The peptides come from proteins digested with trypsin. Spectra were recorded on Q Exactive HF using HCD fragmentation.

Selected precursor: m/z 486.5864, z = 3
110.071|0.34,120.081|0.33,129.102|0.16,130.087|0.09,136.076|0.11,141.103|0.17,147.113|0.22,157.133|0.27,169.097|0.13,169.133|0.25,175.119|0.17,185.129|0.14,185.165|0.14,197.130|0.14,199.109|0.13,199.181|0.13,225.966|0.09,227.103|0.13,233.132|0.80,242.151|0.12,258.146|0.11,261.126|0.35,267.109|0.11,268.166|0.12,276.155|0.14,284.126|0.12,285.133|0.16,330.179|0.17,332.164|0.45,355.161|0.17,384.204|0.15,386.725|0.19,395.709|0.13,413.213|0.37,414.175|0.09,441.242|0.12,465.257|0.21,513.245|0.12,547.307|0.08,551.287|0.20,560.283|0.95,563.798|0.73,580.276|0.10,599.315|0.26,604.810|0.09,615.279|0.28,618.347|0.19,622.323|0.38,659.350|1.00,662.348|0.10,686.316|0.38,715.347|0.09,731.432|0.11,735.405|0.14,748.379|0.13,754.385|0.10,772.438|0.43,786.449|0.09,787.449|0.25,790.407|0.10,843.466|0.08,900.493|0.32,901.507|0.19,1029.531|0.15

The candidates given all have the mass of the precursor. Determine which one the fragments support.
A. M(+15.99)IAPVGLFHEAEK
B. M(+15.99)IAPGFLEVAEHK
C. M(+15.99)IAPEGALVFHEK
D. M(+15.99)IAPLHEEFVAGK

Answer: C
Per candidate, the matched b and y ions number 7 for A, 7 for B, 17 for C and 6 for D.

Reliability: 0.99
Peak identities:
mz,ion
110.07,immonium H
120.08,immonium F
129.10,y1-H2O
130.09,y1-NH3
141.10,int(AP-CO)
147.11,y1
157.13,int(IA-CO)
169.10,int(AP)
185.13,int(IA)
197.13,b2-CH4SO
199.11,int(PE-CO)
227.10,int(PE)
233.13,a2
242.15,int(GAL)
258.15,y2-H2O
261.13,b2
267.11,int(HE)
268.17,b3-CH4SO
276.16,y2
284.13,int(PEG)
285.13,int(FH)
330.18,y5^2+
332.16,b3
355.16,int(APEG)
384.20,int(VFH)
386.73,y6^2+
413.21,y3
414.18,int(FHE)
465.26,prec-CH4SO^3+
513.25,int(VFHE)
560.28,y4
563.80,y10^2+
599.32,y11^2+
615.28,b6
622.32,b7-CH4SO
659.35,y5
686.32,b7
735.41,b8-CH4SO
772.44,y6
843.47,y7
900.49,y8
1029.53,y9